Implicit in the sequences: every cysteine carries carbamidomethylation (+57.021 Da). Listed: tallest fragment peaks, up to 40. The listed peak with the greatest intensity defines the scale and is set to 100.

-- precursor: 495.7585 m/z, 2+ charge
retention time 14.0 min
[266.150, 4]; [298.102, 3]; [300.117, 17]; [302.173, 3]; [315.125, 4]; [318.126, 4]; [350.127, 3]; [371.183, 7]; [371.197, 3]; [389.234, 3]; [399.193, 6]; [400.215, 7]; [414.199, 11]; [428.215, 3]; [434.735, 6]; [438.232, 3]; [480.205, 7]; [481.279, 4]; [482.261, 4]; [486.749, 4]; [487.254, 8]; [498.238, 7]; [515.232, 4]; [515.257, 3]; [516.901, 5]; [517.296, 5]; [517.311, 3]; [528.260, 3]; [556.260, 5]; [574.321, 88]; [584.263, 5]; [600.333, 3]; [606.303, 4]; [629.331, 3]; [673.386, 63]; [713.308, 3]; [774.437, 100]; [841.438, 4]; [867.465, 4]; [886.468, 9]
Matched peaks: 774.437 (y7+), 574.321 (y5+), 673.386 (y6+), 300.117 (b3-H2O+), 414.199 (internal VGQE), 886.468 (y8-NH3+), 487.254 (precursor-NH3++), 399.193 (b4-H2O+), 517.296 (y4+), 584.263 (b6-H2O+), 486.749 (precursor-H2O++), 318.126 (b3+), 389.234 (y3+), 428.215 (internal GQEI), 713.308 (b7-H2O+)
Candidate: SETVGQEIK
Est. probability: 99%
Molecular formula: C41H71N11O17 | Calculated monoisotopic mass: 989.5029 Da | Precursor mass error: -0.5 ppm | Intensity explained: 76% | Cleavages seen: 5 of 8 | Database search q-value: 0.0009 | Source protein: TonB-linked outer membrane protein, SusC/RagA family (SAMN05444388_10231, A0A1M5IDF3) | Residues: 305-313 | Species: Flavobacterium johnsoniae | Peptide ends: one end was not made by the enzyme | Order taken from the database: S1-E2, E7-K9

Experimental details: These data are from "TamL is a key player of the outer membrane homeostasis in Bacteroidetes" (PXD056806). The sample under study is from Flavobacterium johnsoniae. Sample conditions: medium: CYE medium. Enzymatic digestion was performed using trypsin. For these measurements the instrument was timsTOF Pro.